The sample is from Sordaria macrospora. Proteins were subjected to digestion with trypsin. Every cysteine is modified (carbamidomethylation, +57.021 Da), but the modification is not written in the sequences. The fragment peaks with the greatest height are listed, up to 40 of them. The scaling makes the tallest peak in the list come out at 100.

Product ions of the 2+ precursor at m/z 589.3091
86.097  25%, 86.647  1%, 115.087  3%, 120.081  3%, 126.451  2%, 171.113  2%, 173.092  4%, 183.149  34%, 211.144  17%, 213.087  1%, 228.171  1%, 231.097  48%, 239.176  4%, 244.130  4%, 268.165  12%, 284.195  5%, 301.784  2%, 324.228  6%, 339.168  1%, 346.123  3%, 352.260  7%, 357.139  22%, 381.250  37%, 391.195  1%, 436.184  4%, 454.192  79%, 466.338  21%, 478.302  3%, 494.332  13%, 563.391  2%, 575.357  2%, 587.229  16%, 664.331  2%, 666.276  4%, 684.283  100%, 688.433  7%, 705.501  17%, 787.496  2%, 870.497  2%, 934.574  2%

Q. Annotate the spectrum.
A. 231.097: y2, 346.123: y3, 587.229: y6, 684.283: y7, 171.113: b2, 284.195: b3, 381.250: b4, 494.332: b5, 688.433: b7, 213.087: y2-H2O, 666.276: y7-H2O, 466.338: a5, 183.149: LP-CO internal, 211.144: LP internal, 268.165: GLP internal, 324.228: LPI internal, 339.168: PPGS internal, 357.139: PGSD internal, 454.192: PPGSD internal, 86.097: Imm-L/I

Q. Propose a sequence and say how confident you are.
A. LGLPIPPGSDPD (almost certain)

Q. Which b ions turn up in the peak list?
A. b2, b3, b4, b5 and b7.